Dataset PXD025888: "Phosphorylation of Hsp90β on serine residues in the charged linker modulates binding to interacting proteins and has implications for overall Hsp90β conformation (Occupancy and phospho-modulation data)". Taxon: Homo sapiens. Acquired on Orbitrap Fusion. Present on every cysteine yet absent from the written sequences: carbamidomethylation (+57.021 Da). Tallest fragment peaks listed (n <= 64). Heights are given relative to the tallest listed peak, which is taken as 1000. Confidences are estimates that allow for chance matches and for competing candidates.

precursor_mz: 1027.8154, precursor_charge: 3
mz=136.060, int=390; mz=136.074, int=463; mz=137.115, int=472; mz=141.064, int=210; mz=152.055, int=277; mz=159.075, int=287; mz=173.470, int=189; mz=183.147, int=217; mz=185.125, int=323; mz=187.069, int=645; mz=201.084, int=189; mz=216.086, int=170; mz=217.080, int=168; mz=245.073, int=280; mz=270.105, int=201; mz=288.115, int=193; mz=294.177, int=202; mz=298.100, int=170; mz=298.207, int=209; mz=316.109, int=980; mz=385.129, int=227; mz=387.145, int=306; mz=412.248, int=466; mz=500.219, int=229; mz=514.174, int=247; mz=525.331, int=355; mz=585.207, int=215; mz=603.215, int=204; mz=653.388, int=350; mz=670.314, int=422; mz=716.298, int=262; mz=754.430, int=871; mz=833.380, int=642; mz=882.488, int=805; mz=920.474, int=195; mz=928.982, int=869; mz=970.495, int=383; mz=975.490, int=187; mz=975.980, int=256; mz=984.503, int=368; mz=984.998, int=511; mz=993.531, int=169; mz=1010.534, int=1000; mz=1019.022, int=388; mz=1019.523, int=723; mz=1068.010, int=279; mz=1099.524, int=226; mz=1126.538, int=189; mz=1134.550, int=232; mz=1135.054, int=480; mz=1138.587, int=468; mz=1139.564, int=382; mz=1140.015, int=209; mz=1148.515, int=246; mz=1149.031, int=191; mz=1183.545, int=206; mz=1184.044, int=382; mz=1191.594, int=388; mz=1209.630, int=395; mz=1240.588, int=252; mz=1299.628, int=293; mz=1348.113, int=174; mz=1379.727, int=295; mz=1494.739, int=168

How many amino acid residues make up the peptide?
The peptide is 27 residues long.

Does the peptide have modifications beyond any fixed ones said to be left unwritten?
Yes. Modification list: phosphorylation on T11, a heavy SILAC label on K13 and a heavy SILAC label on R27.

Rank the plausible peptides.
ADEASELACPT(+79.97)PK(+8.01)EDGLAQQQTQLNLR(+10.01) - 0.99

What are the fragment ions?
159.075: a2 | 185.125: y1 | 187.069: b2 | 201.084: internal EA | 217.080: internal SE | 245.073: internal DE | 288.115: a3 | 298.100: b3-H2O | 298.207: y2 | 316.109: b3 | 387.145: b4 | 412.248: y3 | 525.331: y4 | 585.207: b6-H2O | 603.215: b6 | 653.388: y5 | 716.298: b7 | 754.430: y6 | 882.488: y7 | 920.474: y16-NH3^2 | 928.982: y16^2 | 970.495: y17-H3PO4^2 | 993.531: y8-NH3 | 1010.534: y8 | 1019.022: y18-H3PO4^2 | 1019.523: y18-H3PO4^2 13C | 1068.010: y18^2 | 1134.550: y20-H3PO4^2 | 1135.054: y20-H3PO4^2 13C | 1138.587: y9 | 1183.545: y20^2 | 1184.044: y20^2 13C | 1209.630: y10 | 1348.113: y23^2 | 1379.727: y12 | 1494.739: y13

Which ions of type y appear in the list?
y1, y2, y3, y4, y5, y6, y7, y8, y9, y10, y12, y13, y16, y18, y20 and y23.